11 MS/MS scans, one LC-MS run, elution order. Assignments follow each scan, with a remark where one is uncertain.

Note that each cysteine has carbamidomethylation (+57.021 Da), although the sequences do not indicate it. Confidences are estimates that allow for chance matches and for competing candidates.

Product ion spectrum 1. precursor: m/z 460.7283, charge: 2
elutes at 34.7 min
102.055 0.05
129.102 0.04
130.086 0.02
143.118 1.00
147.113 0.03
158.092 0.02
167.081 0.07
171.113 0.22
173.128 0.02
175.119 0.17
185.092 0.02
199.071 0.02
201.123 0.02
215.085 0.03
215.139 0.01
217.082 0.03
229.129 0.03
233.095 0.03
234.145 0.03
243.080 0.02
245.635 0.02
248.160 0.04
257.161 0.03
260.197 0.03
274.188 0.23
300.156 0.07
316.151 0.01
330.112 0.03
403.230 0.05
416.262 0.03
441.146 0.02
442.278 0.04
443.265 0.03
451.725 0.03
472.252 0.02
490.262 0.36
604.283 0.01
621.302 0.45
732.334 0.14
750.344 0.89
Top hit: GIEMSEVR - 0.99
PTMs: none; Matched intensity: 87%; Taxon: Homo sapiens; Order taken from the database: G1-I2
Peaks accounted for: imm. E = 102.055, a2 = 143.118, y1-NH3 = 158.092, b2 = 171.113, y1 = 175.119, internal-SE-H2O = 199.071, internal-SE = 217.082, y4^2 = 245.635, y2-NH3 = 257.161, y2 = 274.188, b3 = 300.156, internal-SEV = 316.151, y3 = 403.230, parent-H2O^2 = 451.725, y4-H2O = 472.252, y4 = 490.262, y5-NH3 = 604.283, y5 = 621.302, y6-H2O = 732.334, y6 = 750.344

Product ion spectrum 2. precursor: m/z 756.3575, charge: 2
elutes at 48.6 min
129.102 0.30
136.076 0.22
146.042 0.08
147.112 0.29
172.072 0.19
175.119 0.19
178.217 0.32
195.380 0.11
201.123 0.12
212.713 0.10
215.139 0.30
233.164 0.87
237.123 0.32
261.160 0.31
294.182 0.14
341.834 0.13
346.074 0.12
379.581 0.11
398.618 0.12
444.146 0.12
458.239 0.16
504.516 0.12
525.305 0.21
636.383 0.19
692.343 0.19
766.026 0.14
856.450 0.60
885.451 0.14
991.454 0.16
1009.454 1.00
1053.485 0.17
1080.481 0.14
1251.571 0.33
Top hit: FLGNAPCGHYTFK - 0.90
PTMs: only the fixed ones; Matched intensity: 49%; Taxon: Homo sapiens; Order taken from the database: F1-L2, G3-N4, P6-T11
Peaks accounted for: y1-H2O = 129.102, imm. Y = 136.076, y1 = 147.112, internal-GN = 172.072, a2 = 233.164, b2 = 261.160, y2 = 294.182, y8-H2O = 991.454, y8 = 1009.454, y9 = 1080.481, y11 = 1251.571

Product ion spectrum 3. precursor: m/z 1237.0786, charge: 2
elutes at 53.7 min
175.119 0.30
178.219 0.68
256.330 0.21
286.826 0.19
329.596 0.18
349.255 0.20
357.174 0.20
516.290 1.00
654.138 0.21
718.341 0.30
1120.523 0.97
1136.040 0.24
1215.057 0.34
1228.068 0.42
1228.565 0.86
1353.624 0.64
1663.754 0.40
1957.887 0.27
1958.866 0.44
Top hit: TTQWHRPSLMDVSSESDNNIR - 0.90
PTMs: none; Matched intensity: 67%; Taxon: Homo sapiens; Order taken from the database: Q3-R6, P7-D11, V12-E15, S16-D17, N18-I20
Peaks accounted for: y1 = 175.119, y4 = 516.290, y6 = 718.341, y10 = 1120.523, y19^2 = 1136.040, parent-H2O^2 = 1228.068, parent-NH3^2 = 1228.565, b11 = 1353.624, y15 = 1663.754, b17 = 1957.887

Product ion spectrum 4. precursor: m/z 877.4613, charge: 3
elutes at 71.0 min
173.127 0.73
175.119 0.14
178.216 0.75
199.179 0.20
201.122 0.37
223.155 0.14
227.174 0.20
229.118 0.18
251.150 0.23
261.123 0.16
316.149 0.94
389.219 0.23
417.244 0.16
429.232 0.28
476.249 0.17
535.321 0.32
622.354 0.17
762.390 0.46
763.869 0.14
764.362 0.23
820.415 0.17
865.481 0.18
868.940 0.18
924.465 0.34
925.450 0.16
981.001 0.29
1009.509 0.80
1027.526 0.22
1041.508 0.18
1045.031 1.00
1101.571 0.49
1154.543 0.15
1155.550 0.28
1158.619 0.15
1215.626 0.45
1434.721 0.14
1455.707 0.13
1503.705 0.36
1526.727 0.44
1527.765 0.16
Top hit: TVDLLAGLGAERPETANTAQSPYKK - 0.90
PTMs: none; Matched intensity: 60%; Taxon: Homo sapiens; Order taken from the database: T1-V2, G9-R12, P13-Q20, P22-K25
Peaks accounted for: a2 = 173.127, internal-LL-CO = 199.179, b2 = 201.122, internal-LL = 227.174, internal-DL = 229.118, internal-PY = 261.123, b3 = 316.149, internal-PYK = 389.219, b4 = 429.232, internal-SPYK = 476.249, y4 = 535.321, y5 = 622.354, y17^2 = 924.465, y18^2 = 981.001, y19^2 = 1009.509, y20^2 = 1045.031, y21^2 = 1101.571, y23^2 = 1215.626, y13 = 1434.721

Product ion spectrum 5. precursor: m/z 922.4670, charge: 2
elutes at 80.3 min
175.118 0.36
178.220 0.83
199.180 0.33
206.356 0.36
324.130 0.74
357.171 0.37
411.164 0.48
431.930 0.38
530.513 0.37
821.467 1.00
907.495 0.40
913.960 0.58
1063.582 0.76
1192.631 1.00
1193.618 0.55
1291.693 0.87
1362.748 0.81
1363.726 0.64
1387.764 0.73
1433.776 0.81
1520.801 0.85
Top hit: ADHSAAVENQLSGYLLR - 0.90
PTMs: none; Matched intensity: 55%; Taxon: Homo sapiens; Order taken from the database: A1-H3, N9-L16
Peaks accounted for: y1 = 175.118, b3 = 324.130, b4 = 411.164, parent-NH3^2 = 913.960, y9 = 1063.582, y10 = 1192.631, y11 = 1291.693, y12 = 1362.748, y13 = 1433.776, y14 = 1520.801

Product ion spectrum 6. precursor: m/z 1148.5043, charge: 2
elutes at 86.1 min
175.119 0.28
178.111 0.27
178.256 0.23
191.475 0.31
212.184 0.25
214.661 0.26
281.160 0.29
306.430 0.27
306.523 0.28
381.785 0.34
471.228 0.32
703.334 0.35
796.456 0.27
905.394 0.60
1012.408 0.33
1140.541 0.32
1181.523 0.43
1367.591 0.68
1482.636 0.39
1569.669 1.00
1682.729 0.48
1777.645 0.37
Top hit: ANAPEMLSDGEYISDVEEGNR - 0.90
PTMs: none; Matched intensity: 54%; Taxon: Homo sapiens; Order taken from the database: A1-M6, G10-E11, Y12-I13, S14-D15, V16-N20
Peaks accounted for: y1 = 175.119, internal-PEML = 471.228, y6 = 703.334, y8 = 905.394, y10 = 1181.523, y12 = 1367.591, y13 = 1482.636, y14 = 1569.669, y15 = 1682.729

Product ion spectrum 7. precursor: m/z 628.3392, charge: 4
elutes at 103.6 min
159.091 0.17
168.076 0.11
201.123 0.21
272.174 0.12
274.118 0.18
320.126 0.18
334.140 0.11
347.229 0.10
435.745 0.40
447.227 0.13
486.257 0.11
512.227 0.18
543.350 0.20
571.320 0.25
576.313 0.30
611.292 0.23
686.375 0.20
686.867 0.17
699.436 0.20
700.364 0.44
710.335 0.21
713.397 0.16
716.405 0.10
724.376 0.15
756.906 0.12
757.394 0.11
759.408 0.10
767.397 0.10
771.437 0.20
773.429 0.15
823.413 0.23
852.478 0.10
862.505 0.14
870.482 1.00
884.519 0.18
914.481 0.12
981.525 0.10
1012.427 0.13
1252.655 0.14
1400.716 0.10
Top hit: DLKEPDRIVGEFLQPGGYHVLK - 0.90
PTMs: none; Matched intensity: 43%; Taxon: Homo sapiens; Order taken from the database: D1-E4, P5-E11, G17-K22
Peaks accounted for: a2 = 201.123, internal-GEF = 334.140, y8^2 = 435.745, internal-GEFL = 447.227, b4 = 486.257, internal-PGGYH = 512.227, internal-PGGYHV = 611.292, b12^2 = 700.364, y6 = 716.405, b13^2 = 756.906, y7 = 773.429, y8 = 870.482, b11 = 1252.655

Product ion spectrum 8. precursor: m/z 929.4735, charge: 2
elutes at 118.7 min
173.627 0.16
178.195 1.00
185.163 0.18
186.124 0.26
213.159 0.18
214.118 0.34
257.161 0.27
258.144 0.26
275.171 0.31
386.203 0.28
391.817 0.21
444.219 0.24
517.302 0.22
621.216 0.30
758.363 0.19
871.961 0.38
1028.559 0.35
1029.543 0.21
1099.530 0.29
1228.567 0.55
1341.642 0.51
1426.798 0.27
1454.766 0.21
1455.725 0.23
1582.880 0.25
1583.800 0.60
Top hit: DIRDLLEEDELLEQK - 0.90
PTMs: none; Matched intensity: 50%; Taxon: Homo sapiens; Order taken from the database: I2-D9, Q14-K15
Peaks accounted for: y2-H2O = 257.161, y2-NH3 = 258.144, y2 = 275.171, y3-H2O = 386.203, y4 = 517.302, y14^2 = 871.961, b9 = 1099.530, b10 = 1228.567, b11 = 1341.642, b12 = 1454.766, y12-H2O = 1455.725, b13 = 1583.800

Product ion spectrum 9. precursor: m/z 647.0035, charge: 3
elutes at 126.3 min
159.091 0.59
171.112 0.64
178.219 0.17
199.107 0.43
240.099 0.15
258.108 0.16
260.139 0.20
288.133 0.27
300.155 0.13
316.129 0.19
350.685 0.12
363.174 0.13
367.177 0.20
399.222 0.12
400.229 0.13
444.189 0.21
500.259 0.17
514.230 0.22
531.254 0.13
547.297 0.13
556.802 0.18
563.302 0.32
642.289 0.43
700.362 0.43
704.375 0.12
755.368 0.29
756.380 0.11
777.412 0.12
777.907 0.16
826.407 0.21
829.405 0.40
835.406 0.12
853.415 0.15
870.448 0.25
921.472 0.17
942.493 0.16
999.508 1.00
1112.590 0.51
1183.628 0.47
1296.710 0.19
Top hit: VERSAEGPGLPTGVERER - 0.60 / none of these - 0.40
Peaks accounted for: y15^2 = 777.907, b8 = 826.407, y7-NH3 = 829.405

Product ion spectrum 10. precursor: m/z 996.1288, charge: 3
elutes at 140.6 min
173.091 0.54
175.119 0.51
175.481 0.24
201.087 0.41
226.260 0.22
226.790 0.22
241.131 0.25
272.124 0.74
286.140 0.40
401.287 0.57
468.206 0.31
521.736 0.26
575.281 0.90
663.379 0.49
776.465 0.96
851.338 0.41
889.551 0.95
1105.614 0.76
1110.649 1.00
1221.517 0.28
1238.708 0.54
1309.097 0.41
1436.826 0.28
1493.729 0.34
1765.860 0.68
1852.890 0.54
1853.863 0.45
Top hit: EAAVDFSNYHSPSSMEESEIIFDLLR - 0.90
PTMs: none; Matched intensity: 60%; Taxon: Homo sapiens; Order taken from the database: E1-A2, V4-H10, P12-E17, S18-E19, F22-D23
Peaks accounted for: a2 = 173.091, y1 = 175.119, b2 = 201.087, b3 = 272.124, internal-AVD = 286.140, y3 = 401.287, b5-H2O = 468.206, y5 = 663.379, y6 = 776.465, y7 = 889.551, y9 = 1105.614, b11 = 1221.517, y15 = 1765.860, y16 = 1852.890

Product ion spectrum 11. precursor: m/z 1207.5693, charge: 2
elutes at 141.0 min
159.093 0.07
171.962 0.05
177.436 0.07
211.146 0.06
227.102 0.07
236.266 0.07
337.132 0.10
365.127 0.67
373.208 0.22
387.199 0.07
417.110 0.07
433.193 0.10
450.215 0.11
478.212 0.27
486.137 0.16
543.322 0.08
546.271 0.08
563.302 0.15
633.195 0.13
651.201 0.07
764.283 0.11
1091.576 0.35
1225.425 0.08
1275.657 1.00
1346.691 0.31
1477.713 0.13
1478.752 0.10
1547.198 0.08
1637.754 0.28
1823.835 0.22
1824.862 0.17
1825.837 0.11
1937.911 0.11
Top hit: CGFLLWCMAPSPSNGAELLYK - 0.90
PTMs: only the fixed ones; Matched intensity: 61%; Taxon: Homo sapiens; Order taken from the database: C1-F3, P10-S11, P12-K21
Peaks accounted for: imm. W = 159.093, a3 = 337.132, b3 = 365.127, a4 = 450.215, b4 = 478.212, y10 = 1091.576, y12 = 1275.657, y13 = 1346.691, y14 = 1477.713, y15 = 1637.754, y16 = 1823.835

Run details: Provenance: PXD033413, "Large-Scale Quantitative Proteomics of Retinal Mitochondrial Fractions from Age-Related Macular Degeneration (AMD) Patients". The sample was sourced from Homo sapiens. Experimental condition: material: retinal pigment epithelium, organelle-enriched fraction; clinical group: no AMD (Minnesota Grading System stage 1). The digest was prepared with trypsin. Instrument for these spectra: Orbitrap Fusion Lumos.